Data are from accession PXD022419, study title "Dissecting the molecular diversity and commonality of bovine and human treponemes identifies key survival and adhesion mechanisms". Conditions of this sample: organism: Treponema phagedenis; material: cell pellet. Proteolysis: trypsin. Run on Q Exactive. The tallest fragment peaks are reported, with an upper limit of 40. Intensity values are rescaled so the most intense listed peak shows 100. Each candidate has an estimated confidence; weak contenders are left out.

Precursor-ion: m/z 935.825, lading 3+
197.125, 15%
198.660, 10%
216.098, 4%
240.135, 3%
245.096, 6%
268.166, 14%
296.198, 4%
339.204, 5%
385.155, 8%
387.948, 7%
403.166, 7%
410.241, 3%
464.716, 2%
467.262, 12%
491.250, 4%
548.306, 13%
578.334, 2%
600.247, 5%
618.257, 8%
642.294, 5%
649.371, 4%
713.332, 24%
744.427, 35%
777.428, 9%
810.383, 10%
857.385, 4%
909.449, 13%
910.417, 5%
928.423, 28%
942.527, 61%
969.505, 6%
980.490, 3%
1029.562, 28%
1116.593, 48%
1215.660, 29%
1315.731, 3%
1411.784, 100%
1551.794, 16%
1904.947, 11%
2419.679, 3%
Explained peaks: 1411.784 [y15] | 942.527 [y10] | 1116.593 [y12] | 744.427 [y8] | 1215.660 [y13] | 928.423 [b10] | 1029.562 [y11] | 268.166 [APV internal] | 548.306 [y6] | 467.262 [PVAAQ internal] | 618.257 [b6] | 403.166 [PM(+15.99)SA internal] | 245.096 [PM(+15.99) internal] | 339.204 [AAPV internal] | 910.417 [b10-H2O] | 600.247 [b6-H2O] | 857.385 [b9] | 296.198 [PVV internal] | 216.098 [b2] | 240.135 [APA internal]
Shortlist:
1. SQPM(+15.99)SAPAAAPVAAQPVVSSPTPVSSGGLK | 90%
Theoretical neutral mass: 2804.4378 Da | Protein match: Biotin/lipoyl-binding protein (gcdC, A0A0B7GRN3) | Residues: 37-66 | Measured neutral mass: 2804.453 Da